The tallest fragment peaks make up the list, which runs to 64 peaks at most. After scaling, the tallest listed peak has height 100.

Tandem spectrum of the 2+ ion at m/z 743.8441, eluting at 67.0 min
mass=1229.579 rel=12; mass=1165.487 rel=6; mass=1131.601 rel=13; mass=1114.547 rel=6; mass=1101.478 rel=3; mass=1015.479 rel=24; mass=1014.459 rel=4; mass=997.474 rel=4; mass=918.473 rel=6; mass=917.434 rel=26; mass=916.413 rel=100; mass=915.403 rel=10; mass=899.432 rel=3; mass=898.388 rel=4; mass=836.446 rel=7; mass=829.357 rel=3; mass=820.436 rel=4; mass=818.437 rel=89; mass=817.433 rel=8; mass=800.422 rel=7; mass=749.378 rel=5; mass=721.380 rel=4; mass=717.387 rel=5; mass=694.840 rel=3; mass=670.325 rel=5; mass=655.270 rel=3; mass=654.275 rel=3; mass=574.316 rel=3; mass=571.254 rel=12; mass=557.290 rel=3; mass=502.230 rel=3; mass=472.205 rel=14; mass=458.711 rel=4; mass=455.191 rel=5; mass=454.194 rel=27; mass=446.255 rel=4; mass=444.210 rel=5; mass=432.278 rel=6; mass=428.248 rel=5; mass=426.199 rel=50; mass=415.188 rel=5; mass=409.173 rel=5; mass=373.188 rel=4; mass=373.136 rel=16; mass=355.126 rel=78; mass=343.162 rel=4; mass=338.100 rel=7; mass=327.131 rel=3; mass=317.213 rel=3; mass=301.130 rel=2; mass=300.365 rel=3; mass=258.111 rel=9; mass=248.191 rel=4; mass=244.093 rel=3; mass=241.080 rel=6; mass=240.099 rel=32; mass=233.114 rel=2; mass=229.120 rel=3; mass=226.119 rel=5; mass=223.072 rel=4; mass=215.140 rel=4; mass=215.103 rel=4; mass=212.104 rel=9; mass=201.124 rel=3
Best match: EQDVVPFQES(ph)PK(+4)
Assignment confidence: 99%
Runners-up: none
Calculated mass: 1485.6690 Da
Bonds covered: 6 of 11
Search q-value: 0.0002
Protein match: SH3 and multiple ankyrin repeat domains protein 1 (SHANK1, Q9Y566)
Protein positions: 404-415
Measured neutral mass: 1485.674 Da
Order not shown by the fragments: E1-Q2, P6-E9, P11-K12
Interpreted peaks: 916.413 is y(7) | 818.437 is y(7)-H3PO4 | 355.126 is b(3)-H2O | 240.099 is b(2)-H2O | 454.194 is b(4)-H2O | 1015.479 is y(8) | 373.136 is b(3) | 472.205 is b(4) | 1131.601 is y(10)-H3PO4 | 1229.579 is y(10) | 258.111 is b(2) | 1114.547 is y(9) | 241.080 is b(2)-NH3 | 415.188 is y(3) | 444.210 is a(4) | 446.255 is y(4)-H3PO4 | 215.103 is int DV | 248.191 is y(2) | 373.188 is int PFQ | 721.380 is y(6)-H3PO4 | 458.711 is y(7)²⁺ | 343.162 is int QDV | 997.474 is y(8)-H2O | 244.093 is int QD | 654.275 is y(5)-H2O | 574.316 is y(5)-H3PO4 | 655.270 is y(5)-NH3 | 317.213 is y(3)-H3PO4 | 502.230 is int PFQE

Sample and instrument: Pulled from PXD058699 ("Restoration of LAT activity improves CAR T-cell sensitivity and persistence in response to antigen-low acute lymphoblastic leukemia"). Species sampled: Homo sapiens. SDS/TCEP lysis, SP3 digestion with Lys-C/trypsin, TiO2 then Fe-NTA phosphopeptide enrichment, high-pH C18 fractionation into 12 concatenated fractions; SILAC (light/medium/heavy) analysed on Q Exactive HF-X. The sample: strain: Jurkat (CD22BBz CAR clone) co-incubated with NALM6; material: cells; time: 15 min co-incubation; extract: phosphopeptides (TiO2 and Fe-NTA enrichment); fraction: high pH fraction 6. Digestion: trypsin. The mass spectrometer used was Q Exactive HF-X, with HCD as the fragmentation method.